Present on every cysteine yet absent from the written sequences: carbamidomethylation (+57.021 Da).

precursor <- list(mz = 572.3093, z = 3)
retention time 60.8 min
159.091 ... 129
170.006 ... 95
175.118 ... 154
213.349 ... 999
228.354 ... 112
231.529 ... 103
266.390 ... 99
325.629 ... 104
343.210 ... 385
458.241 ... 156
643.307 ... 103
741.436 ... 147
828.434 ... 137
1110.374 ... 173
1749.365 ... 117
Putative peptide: FVQAALEQSGLLDAPR [90%]
PTMs: none
Molecular formula: C76H123N21O24
Monoisotopic mass: 1713.9050 Da
Error: +0.6 ppm
Share of listed intensity explained: 28%
Cleavages seen: 4 of 15
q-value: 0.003
Measured neutral mass: 1713.906 Da
Assigned peaks:
mz,ion
175.12,y1
343.21,y3
458.24,y4
741.44,y7

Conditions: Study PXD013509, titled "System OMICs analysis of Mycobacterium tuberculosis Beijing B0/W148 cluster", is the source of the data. The sample was prepared from Mycobacterium tuberculosis. Sample details: material: cells; medium: Middlebrook 7H9 with OADC; extract: whole-cell lysate, in-gel trypsin digest. Digestion enzyme: trypsin. Acquisition was done on Q Exactive.